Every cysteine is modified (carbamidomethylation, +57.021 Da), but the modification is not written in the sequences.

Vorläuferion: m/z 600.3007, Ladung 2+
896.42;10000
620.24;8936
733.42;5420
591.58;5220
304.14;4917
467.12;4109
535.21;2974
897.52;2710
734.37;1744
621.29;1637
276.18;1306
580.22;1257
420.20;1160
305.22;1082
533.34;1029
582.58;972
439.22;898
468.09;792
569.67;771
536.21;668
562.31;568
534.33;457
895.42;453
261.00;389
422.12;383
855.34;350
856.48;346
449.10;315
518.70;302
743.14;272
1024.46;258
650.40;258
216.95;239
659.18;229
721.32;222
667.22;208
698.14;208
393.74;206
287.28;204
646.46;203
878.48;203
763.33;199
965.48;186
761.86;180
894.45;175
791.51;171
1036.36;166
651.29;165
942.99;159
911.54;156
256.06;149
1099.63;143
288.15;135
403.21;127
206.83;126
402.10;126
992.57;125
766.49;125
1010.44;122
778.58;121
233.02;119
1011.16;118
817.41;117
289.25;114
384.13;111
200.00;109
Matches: {"(+26.02)-YNYLSLDSAK": 0.85}
Calculated monoisotopic mass: 1198.5870 Da
Cleavages seen: 6 of 9
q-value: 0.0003
Ion assignments: 305.22 (y3 +SAK) | 420.20 (y4 +D) | 533.34 (y5 +L) | 620.24 (y6 +S) | 733.42 (y7 +L) | 896.42 (y8 +Y) | 304.14 (b2 +(+26.02)-YN) | 467.12 (b3 +Y) | 580.22 (b4 +L) | 667.22 (b5 +S) | 895.42 (b7 +LD) | 449.10 (b3-H2O) | 562.31 (b4-H2O) | 650.40 (b5-NH3) | 276.18 (a2) | 439.22 (a3) | 591.58 (parent-H2O++) | 468.09 (b3 isotope) | 534.33 (y5 isotope) | 621.29 (y6 isotope) | 734.37 (y7 isotope) | 897.52 (y8 isotope)

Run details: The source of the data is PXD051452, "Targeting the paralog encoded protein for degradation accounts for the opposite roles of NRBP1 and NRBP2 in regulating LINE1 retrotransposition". Material from Homo sapiens was analysed. Sample details: strain: MCF-7; material: cells; extract: immunoprecipitate, in-gel trypsin digest. Digest: trypsin. Fragment tolerance: 0.5 m/z.